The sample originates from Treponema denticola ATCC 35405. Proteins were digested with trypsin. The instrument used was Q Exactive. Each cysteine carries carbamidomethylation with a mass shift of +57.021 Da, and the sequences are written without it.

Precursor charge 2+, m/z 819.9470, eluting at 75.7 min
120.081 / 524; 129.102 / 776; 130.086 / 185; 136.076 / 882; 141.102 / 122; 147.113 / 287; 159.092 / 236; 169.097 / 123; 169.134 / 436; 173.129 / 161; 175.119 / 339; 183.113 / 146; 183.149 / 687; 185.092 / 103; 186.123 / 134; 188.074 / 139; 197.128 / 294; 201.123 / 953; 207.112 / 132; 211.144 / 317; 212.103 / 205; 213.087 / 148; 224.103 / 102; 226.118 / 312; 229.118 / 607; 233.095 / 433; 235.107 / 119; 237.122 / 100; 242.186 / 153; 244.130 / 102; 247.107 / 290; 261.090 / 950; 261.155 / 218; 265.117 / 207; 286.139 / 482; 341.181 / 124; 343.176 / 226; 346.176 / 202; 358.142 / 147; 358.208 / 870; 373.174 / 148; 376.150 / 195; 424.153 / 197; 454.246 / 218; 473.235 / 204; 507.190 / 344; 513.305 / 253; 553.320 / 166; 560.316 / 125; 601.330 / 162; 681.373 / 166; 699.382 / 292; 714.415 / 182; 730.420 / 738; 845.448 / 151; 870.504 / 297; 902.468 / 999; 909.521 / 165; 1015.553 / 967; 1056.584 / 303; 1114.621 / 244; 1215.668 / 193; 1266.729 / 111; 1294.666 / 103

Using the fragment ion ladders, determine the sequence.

The precursor's neutral mass is 1637.879 Da, given m/z 819.9470 and charge 2+.

From a start of water plus a proton (19.018), the y ions read from the C-terminal end:
y1 147.113: +128.095 = K
y2 261.155: +114.042 = N
y3 358.208: +97.053 = P
y4 473.235: +115.027 = D
y5 601.330: +128.095 = K
y6 714.415: +113.085 = L/I
y ion 870.504: +156.089 = a gap, perhaps R, or G + V
y ion 1056.584: +186.080 = W
y ion 1266.729: +210.145 = a gap, perhaps L/I + P
How far from the last y ion to MH+? 372.16 = a gap consistent with W + W

b series read N-terminus first; origin at a proton (1.007):
b2 229.118: +228.111 = a gap, perhaps D + L/I, or E + V, or M + P
b3 286.139: +57.021 = G
b4 373.174: +87.035 = S

Result: [228.111 Da]GS[210.145 Da]W[156.089 Da]LKDPNK, incomplete where a mass is shown. Leu and Ile weigh the same, so both are written L.

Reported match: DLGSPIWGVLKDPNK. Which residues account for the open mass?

Gap 228.111 -> DL (228.111)
Gap 210.145 -> PI (210.137)
Gap 156.089 -> GV (156.090)
The whole peptide comes to 1637.878 Da, against 1637.879 measured.

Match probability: 99%
Annotated peaks: 147.11 y1+, 261.16 y2+, 358.21 y3+, 473.24 y4+, 601.33 y5+, 714.42 y6+, 870.50 y8+, 1056.58 y9+, 1266.73 y11+, 229.12 b2+, 286.14 b3+, 373.17 b4+, 129.10 y1-H2O+, 130.09 y1-NH3+, 244.13 y2-NH3+, 341.18 y3-NH3+, 201.12 a2+, 343.18 WGV internal, 454.25 PIWG internal, 159.09 immonium W